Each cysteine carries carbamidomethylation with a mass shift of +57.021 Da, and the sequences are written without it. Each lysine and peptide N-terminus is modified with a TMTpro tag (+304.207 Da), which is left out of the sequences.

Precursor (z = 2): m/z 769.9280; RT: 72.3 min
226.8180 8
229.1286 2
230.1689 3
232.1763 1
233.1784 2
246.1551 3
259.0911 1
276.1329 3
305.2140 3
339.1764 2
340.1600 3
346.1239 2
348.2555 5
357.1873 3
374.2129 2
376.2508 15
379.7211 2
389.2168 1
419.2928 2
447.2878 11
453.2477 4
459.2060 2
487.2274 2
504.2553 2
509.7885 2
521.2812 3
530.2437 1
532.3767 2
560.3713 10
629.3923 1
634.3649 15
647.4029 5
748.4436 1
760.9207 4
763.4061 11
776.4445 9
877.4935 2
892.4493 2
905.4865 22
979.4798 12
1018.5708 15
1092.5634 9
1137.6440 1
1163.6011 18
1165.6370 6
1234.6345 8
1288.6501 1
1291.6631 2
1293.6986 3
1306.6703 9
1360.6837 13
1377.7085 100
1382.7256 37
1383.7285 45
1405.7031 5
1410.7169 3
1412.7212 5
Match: AALSEELFQAR - firm
Modifications: only the fixed ones | Intensity explained: 44% | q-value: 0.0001
Annotation:
* 246.1551 = y2
* 374.2129 = y3
* 521.2812 = y4
* 634.3649 = y5
* 763.4061 = y6
* 892.4493 = y7
* 979.4798 = y8
* 1092.5634 = y9
* 1163.6011 = y10
* 376.2508 = b1
* 447.2878 = b2
* 560.3713 = b3
* 647.4029 = b4
* 776.4445 = b5
* 905.4865 = b6
* 1018.5708 = b7
* 1165.6370 = b8
* 1293.6986 = b9
* 229.1286 = y2-NH3
* 357.1873 = y3-NH3
* 504.2553 = y4-NH3
* 629.3923 = b4-H2O
* 348.2555 = a1
* 419.2928 = a2
* 532.3767 = a3
* 877.4935 = a6
* 1137.6440 = a8
* 760.9207 = parent-H2O²⁺
* 259.0911 = internal-EE
* 276.1329 = internal-FQ
* 346.1239 = internal-SEE
* 389.2168 = internal-LFQ
* 459.2060 = internal-LSEE
* 305.2140 = intact tag

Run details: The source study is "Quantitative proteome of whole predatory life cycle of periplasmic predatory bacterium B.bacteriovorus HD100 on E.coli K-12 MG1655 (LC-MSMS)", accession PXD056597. Species sampled: Bdellovibrio bacteriovorus HD100. Conditions of this sample: strain: HD100 and K-12 MG1655; material: cell pellet; genotype: wild type; medium: Ca/HEPES buffer. The protease used was trypsin. Acquisition was done on Orbitrap Fusion Lumos.